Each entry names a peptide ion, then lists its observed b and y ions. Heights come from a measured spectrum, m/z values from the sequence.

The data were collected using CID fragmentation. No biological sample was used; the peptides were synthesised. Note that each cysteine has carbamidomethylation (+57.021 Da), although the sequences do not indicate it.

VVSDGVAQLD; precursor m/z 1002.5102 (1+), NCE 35
mz: 446.225, intensity: 2, id: y4+ | mz: 458.225, intensity: 2, id: b5+ |
mz: 557.293, intensity: 7, id: b6+ | mz: 602.314, intensity: 2, id: y6+ |
mz: 628.330, intensity: 7, id: b7+ | mz: 717.341, intensity: 6, id: y7+ |
mz: 756.389, intensity: 31, id: b8+ | mz: 804.373, intensity: 16, id: y8+ |
mz: 869.473, intensity: 100, id: b9+ | mz: 903.442, intensity: 2, id: y9+

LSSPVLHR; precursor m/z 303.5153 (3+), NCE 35
mz: 156.593, intensity: 2, id: y2++ | mz: 175.119, intensity: 22, id: y1+ |
mz: 201.123, intensity: 17, id: b2+ | mz: 213.135, intensity: 2, id: y3++ |
mz: 262.669, intensity: 2, id: y4++ | mz: 288.155, intensity: 2, id: b3+ |
mz: 311.195, intensity: 21, id: y5++ | mz: 312.178, intensity: 7, id: y2+ |
mz: 354.711, intensity: 100, id: y6++ | mz: 385.208, intensity: 2, id: b4+ |
mz: 398.227, intensity: 74, id: y7++ | mz: 425.262, intensity: 6, id: y3+ |
mz: 484.277, intensity: 2, id: b5+ | mz: 524.330, intensity: 1, id: y4+

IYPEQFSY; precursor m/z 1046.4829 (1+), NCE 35
mz: 544.240, intensity: 4, id: y4+ | mz: 631.309, intensity: 4, id: b5+ |
mz: 770.336, intensity: 100, id: y6+ | mz: 778.377, intensity: 17, id: b6+ |
mz: 865.409, intensity: 9, id: b7+ | mz: 933.399, intensity: 3, id: y7+

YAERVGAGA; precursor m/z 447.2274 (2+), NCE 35
mz: 147.076, intensity: 13, id: y2+ | mz: 218.114, intensity: 5, id: y3+ |
mz: 235.108, intensity: 39, id: b2+ | mz: 275.135, intensity: 10, id: y4+ |
mz: 330.177, intensity: 1, id: y7++ | mz: 338.674, intensity: 2, id: b6++ |
mz: 364.150, intensity: 7, id: b3+ | mz: 365.696, intensity: 4, id: y8++ |
mz: 374.203, intensity: 17, id: y5+ | mz: 402.704, intensity: 19, id: b8++ |
mz: 520.251, intensity: 15, id: b4+ | mz: 530.305, intensity: 21, id: y6+ |
mz: 619.320, intensity: 22, id: b5+ | mz: 659.347, intensity: 100, id: y7+ |
mz: 676.341, intensity: 10, id: b6+ | mz: 730.384, intensity: 19, id: y8+ |
mz: 747.378, intensity: 29, id: b7+ | mz: 804.400, intensity: 3, id: b8+

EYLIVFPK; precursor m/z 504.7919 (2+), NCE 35
mz: 244.166, intensity: 6, id: y2+ | mz: 293.113, intensity: 3, id: b2+ |
mz: 358.739, intensity: 6, id: y6++ | mz: 391.234, intensity: 100, id: y3+ |
mz: 406.197, intensity: 3, id: b3+ | mz: 440.271, intensity: 9, id: y7++ |
mz: 490.302, intensity: 67, id: y4+ | mz: 519.281, intensity: 2, id: b4+ |
mz: 603.386, intensity: 18, id: y5+ | mz: 618.350, intensity: 2, id: b5+ |
mz: 716.471, intensity: 8, id: y6+ | mz: 765.418, intensity: 3, id: b6+

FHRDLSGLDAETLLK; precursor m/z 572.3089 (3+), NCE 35
mz: 187.144, intensity: 1, id: y3++ | mz: 260.197, intensity: 5, id: y2+ |
mz: 278.635, intensity: 4, id: b4++ | mz: 285.135, intensity: 10, id: b2+ |
mz: 335.177, intensity: 11, id: b5++ | mz: 337.708, intensity: 2, id: y6++ |
mz: 373.281, intensity: 5, id: y3+ | mz: 378.693, intensity: 22, id: b6++ |
mz: 395.221, intensity: 4, id: y7++ | mz: 407.204, intensity: 25, id: b7++ |
mz: 441.236, intensity: 9, id: b3+ | mz: 451.763, intensity: 5, id: y8++ |
mz: 463.746, intensity: 82, id: b8++ | mz: 474.329, intensity: 16, id: y4+ |
mz: 480.274, intensity: 4, id: y9++ | mz: 521.259, intensity: 53, id: b9++ |
mz: 523.790, intensity: 33, id: y10++ | mz: 556.263, intensity: 30, id: b4+ |
mz: 580.332, intensity: 1, id: y11++ | mz: 603.371, intensity: 27, id: y5+ |
mz: 621.299, intensity: 17, id: b11++ | mz: 637.846, intensity: 4, id: y12++ |
mz: 669.347, intensity: 12, id: b5+ | mz: 671.823, intensity: 8, id: b12++ |
mz: 674.408, intensity: 44, id: y6+ | mz: 715.896, intensity: 50, id: y13++ |
mz: 728.365, intensity: 26, id: b13++ | mz: 756.379, intensity: 8, id: b6+ |
mz: 784.907, intensity: 28, id: b14++ | mz: 789.435, intensity: 100, id: y7+ |
mz: 813.400, intensity: 21, id: b7+ | mz: 902.519, intensity: 7, id: y8+ |
mz: 926.484, intensity: 13, id: b8+ | mz: 959.541, intensity: 14, id: y9+ |
mz: 1046.573, intensity: 5, id: y10+

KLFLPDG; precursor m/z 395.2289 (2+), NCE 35
mz: 191.066, intensity: 5, id: y2+ | mz: 242.186, intensity: 8, id: b2+ |
mz: 288.119, intensity: 80, id: y3+ | mz: 300.199, intensity: 4, id: b5++ |
mz: 357.713, intensity: 15, id: b6++ | mz: 389.255, intensity: 32, id: b3+ |
mz: 401.203, intensity: 19, id: y4+ | mz: 502.339, intensity: 100, id: b4+ |
mz: 548.271, intensity: 9, id: y5+ | mz: 599.392, intensity: 6, id: b5+ |
mz: 714.419, intensity: 22, id: b6+

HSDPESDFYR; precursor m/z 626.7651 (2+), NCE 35
mz: 225.098, intensity: 13, id: b2+ | mz: 338.182, intensity: 1, id: y2+ |
mz: 340.125, intensity: 27, id: b3+ | mz: 457.206, intensity: 5, id: y7++ |
mz: 485.251, intensity: 25, id: y3+ | mz: 514.720, intensity: 1, id: y8++ |
mz: 539.709, intensity: 4, id: b9++ | mz: 566.221, intensity: 6, id: b5+ |
mz: 600.278, intensity: 4, id: y4+ | mz: 687.310, intensity: 8, id: y5+ |
mz: 768.279, intensity: 13, id: b7+ | mz: 816.352, intensity: 3, id: y6+ |
mz: 913.405, intensity: 100, id: y7+ | mz: 915.348, intensity: 4, id: b8+ |
mz: 1028.432, intensity: 35, id: y8+ | mz: 1078.411, intensity: 3, id: b9+ |
mz: 1115.464, intensity: 26, id: y9+

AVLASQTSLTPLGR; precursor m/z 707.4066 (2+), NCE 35
mz: 232.140, intensity: 4, id: y2+ | mz: 284.197, intensity: 4, id: b3+ |
mz: 355.234, intensity: 4, id: b4+ | mz: 442.266, intensity: 100, id: b5+ |
mz: 543.325, intensity: 67, id: y5+ | mz: 565.812, intensity: 2, id: y11++ |
mz: 570.325, intensity: 7, id: b6+ | mz: 622.354, intensity: 16, id: y12++ |
mz: 656.409, intensity: 13, id: y6+ | mz: 671.372, intensity: 13, id: b7+ |
mz: 671.888, intensity: 3, id: y13++ | mz: 743.441, intensity: 20, id: y7+ |
mz: 758.404, intensity: 6, id: b8+ | mz: 844.489, intensity: 18, id: y8+ |
mz: 871.488, intensity: 26, id: b9+ | mz: 972.536, intensity: 61, id: b10+ |
mz: 1059.579, intensity: 14, id: y10+ | mz: 1130.616, intensity: 7, id: y11+ |
mz: 1182.673, intensity: 5, id: b12+ | mz: 1239.694, intensity: 2, id: b13+ |
mz: 1243.700, intensity: 1, id: y12+

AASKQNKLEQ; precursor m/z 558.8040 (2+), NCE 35
mz: 230.114, intensity: 3, id: b3+ | mz: 276.119, intensity: 7, id: y2+ |
mz: 300.659, intensity: 1, id: b6++ | mz: 358.208, intensity: 5, id: b4+ |
mz: 389.203, intensity: 6, id: y3+ | mz: 421.248, intensity: 6, id: b8++ |
mz: 444.251, intensity: 14, id: y7++ | mz: 485.769, intensity: 69, id: b9++ |
mz: 486.267, intensity: 28, id: b5+ | mz: 487.767, intensity: 100, id: y8++ |
mz: 517.298, intensity: 15, id: y4+ | mz: 523.285, intensity: 24, id: y9++ |
mz: 600.310, intensity: 13, id: b6+ | mz: 631.341, intensity: 24, id: y5+ |
mz: 728.405, intensity: 23, id: b7+ | mz: 759.400, intensity: 37, id: y6+ |
mz: 841.489, intensity: 38, id: b8+ | mz: 887.495, intensity: 7, id: y7+ |
mz: 970.532, intensity: 76, id: b9+ | mz: 974.527, intensity: 9, id: y8+

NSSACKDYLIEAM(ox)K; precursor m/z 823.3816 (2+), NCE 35
mz: 365.185, intensity: 38, id: y3+ | mz: 494.228, intensity: 62, id: y4+ |
mz: 520.182, intensity: 25, id: b5+ | mz: 607.312, intensity: 50, id: y5+ |
mz: 641.293, intensity: 25, id: b11++ | mz: 643.810, intensity: 12, id: y10++ |
mz: 648.277, intensity: 12, id: b6+ | mz: 676.811, intensity: 25, id: b12++ |
mz: 679.328, intensity: 25, id: y11++ | mz: 720.396, intensity: 25, id: y6+ |
mz: 722.844, intensity: 38, id: y12++ | mz: 750.329, intensity: 12, id: b13++ |
mz: 763.304, intensity: 62, id: b7+ | mz: 766.360, intensity: 62, id: y13++ |
mz: 883.459, intensity: 38, id: y7+ | mz: 998.486, intensity: 38, id: y8+ |
mz: 1039.451, intensity: 50, id: b9+ | mz: 1126.581, intensity: 25, id: y9+ |
mz: 1152.535, intensity: 100, id: b10+ | mz: 1281.578, intensity: 50, id: b11+ |
mz: 1286.612, intensity: 38, id: y10+ | mz: 1352.615, intensity: 25, id: b12+ |
mz: 1357.649, intensity: 12, id: y11+